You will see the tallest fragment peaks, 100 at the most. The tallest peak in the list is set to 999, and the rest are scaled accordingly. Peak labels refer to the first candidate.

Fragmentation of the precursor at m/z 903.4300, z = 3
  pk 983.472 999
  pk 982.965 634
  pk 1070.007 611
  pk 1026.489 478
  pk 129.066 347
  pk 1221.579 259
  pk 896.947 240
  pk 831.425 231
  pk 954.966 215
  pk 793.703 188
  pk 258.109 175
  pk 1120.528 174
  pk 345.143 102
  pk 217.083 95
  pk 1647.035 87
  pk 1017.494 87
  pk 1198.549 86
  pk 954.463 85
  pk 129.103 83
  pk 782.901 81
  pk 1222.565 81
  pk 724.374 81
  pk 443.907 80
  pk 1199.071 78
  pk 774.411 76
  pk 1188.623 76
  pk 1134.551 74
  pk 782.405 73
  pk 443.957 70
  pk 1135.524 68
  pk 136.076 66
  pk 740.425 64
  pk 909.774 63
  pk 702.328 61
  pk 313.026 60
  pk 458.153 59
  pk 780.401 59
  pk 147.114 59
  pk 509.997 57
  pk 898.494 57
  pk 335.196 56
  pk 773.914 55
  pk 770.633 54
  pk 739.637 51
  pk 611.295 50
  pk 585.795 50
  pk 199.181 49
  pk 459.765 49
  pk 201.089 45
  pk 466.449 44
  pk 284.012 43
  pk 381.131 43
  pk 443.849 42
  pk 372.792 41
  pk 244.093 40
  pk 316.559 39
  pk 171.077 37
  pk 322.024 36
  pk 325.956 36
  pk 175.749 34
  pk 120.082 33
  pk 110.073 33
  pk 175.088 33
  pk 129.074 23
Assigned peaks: [(147.114, "y1"), (335.196, "y3"), (983.472, "y9"), (1120.528, "y10"), (1221.579, "y11"), (611.295, "y11++"), (724.374, "y13++"), (773.914, "y14++"), (831.425, "y15++"), (896.947, "y16++"), (954.463, "y17++"), (982.965, "y18++"), (1026.489, "y19++"), (1070.007, "y20++"), (1198.549, "y23++"), (129.103, "y1-H2O"), (1017.494, "y19-H2O++"), (1222.565, "b23-NH3++"), (129.066, "int GA"), (201.089, "int AE"), (217.083, "int ES"), (258.109, "int GAE"), (345.143, "int GAES"), (110.073, "imm. H"), (120.082, "imm. F"), (774.411, "y14++ iso1")]
Proposed sequence: RRGAESSGDMDVLLTHPSFTSESTK (90%)
Modified residues: none
Monoisotopic mass: 2707.2872 Da
Precursor error: -7.0 ppm
Bond coverage: 14 of 24
Neutral mass: 2707.268 Da

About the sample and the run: Origin (species): Homo sapiens. Tandem mass spectra were obtained by HCD.